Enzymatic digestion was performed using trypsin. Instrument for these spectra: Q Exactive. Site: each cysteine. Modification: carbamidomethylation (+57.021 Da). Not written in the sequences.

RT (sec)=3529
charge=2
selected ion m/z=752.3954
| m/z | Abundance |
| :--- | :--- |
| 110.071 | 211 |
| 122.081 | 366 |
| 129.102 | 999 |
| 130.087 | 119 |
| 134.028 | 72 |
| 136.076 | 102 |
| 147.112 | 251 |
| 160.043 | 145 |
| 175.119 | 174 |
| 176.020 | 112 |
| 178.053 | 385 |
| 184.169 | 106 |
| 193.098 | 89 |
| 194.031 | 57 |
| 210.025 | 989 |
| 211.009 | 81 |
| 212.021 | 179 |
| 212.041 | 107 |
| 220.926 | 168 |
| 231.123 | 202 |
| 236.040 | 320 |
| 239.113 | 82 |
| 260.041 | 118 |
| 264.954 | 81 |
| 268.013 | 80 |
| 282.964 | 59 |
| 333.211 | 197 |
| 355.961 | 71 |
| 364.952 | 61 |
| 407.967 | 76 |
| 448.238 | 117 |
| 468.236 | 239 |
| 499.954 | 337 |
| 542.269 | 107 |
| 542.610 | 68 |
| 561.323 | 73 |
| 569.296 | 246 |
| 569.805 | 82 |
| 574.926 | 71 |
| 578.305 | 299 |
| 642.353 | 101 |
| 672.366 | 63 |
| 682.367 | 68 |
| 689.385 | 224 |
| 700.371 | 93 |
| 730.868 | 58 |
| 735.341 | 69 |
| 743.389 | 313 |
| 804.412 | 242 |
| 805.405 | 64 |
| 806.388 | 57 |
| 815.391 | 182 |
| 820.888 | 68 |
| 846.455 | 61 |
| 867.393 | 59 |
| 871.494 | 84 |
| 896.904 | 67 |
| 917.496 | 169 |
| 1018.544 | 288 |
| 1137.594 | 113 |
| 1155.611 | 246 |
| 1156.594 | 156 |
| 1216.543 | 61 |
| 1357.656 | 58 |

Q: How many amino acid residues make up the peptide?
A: Residues: 13.

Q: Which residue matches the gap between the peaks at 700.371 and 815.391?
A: Here the gap is 115.020, a match for asparagine (N) with deamidation with its residue mass of 115.027.

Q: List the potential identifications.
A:
#1 GYKHTLN(deam)QIDSVK | very high

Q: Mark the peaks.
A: immonium H (110.071), y1-H2O+ (129.102), y1-NH3+ (130.087), immonium Y (136.076), y1+ (147.112), a2+ (193.098), y3+ (333.211), y4+ (448.238), b4-H2O+ (468.236), y5+ (561.323), y10-H2O++ (569.296), y10++ (578.305), y11++ (642.353), y6-NH3+ (672.366), b6-H2O+ (682.367), y6+ (689.385), b6+ (700.371), parent-H2O++ (743.389), y7+ (804.412), b7+ (815.391), y8+ (917.496), y9+ (1018.544), y10-H2O+ (1137.594), y10+ (1155.611), b12+ (1357.656)

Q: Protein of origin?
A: Alpha-2-HS-glycoprotein (AHSG, P12763, Bos taurus), residues 55 to 67.

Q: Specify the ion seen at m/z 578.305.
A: The annotation at m/z 578.305 is y10++, which stands for the last 10 residues (HTLNQIDSVK), charge 2+.